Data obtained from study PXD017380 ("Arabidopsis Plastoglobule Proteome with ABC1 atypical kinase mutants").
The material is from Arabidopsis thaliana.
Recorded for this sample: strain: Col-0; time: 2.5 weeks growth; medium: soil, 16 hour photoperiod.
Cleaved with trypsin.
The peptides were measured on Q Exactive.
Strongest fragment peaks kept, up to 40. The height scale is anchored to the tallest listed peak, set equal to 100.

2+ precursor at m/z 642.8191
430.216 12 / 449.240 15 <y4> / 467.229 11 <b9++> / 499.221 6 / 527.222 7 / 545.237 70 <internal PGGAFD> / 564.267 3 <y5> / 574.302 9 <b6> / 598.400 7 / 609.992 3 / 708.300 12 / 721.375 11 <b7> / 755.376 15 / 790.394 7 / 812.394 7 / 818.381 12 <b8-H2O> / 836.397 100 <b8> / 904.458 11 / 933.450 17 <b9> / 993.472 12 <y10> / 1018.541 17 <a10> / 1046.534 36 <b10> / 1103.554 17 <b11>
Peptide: KYPGGAFDPLGY (99%)
Modified residues: none | Elemental formula: C62H85N13O17 | Monoisotopic mass: 1283.6186 Da | Protein match: Chlorophyll a-b binding protein 6, chloroplastic (LHCA1, Q01667) | Protein positions: 166-177 | Precursor neutral mass: 1283.624 Da | Specificity: one end was not made by the enzyme